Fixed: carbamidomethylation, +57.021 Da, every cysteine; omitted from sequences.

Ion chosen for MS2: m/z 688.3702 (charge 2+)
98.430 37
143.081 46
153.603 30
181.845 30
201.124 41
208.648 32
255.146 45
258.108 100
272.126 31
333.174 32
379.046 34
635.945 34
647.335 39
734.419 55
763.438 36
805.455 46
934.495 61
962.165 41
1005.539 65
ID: AADIAEALYSVPR [0.99]
Modified residues: none | Calculated monoisotopic mass: 1374.7143 Da | Precursor error: +8.4 ppm | Bond coverage: 6 of 12 | Observed mass: 1374.726 Da | Order taken from the database: L8-R13
Peak assignments: 258.108 b3 | 1005.539 y9 | 934.495 y8 | 734.419 y6 | 143.081 b2 | 805.455 y7 | 255.146 y2-NH3 | 272.126 int. AEA

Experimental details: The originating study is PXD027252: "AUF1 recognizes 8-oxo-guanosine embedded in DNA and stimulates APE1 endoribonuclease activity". Sample from Homo sapiens. Experimental condition: treatment: bait: dsDNA with 8-oxo-riboG. The proteins had been digested by trypsin. Instrument used: Q Exactive. Fragmentation used: HCD.